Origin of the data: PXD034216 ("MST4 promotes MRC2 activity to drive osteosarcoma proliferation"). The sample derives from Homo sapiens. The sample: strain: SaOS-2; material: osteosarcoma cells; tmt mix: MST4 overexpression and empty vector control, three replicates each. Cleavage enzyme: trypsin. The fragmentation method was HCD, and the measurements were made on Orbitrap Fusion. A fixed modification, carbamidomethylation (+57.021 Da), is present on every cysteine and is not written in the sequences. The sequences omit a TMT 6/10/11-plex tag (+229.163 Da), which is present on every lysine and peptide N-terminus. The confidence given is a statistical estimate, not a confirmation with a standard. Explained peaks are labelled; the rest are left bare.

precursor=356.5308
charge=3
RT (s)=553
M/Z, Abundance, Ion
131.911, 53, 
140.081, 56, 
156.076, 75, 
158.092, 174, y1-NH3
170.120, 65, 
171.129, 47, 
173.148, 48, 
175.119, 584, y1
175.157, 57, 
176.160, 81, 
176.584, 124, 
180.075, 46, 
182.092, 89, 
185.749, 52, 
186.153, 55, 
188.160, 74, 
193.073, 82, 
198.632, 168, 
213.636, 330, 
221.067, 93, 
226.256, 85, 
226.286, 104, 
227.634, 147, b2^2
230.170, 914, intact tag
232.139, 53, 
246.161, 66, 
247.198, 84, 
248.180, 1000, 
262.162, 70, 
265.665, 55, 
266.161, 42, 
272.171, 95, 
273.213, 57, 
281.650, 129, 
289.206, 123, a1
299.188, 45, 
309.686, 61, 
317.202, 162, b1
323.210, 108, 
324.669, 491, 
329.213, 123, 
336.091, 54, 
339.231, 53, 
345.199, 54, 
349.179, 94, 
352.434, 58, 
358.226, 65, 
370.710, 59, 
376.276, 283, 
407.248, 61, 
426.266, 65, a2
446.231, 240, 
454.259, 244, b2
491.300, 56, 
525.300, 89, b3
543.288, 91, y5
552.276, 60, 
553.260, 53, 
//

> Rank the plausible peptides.
SHAAEPAR (90%)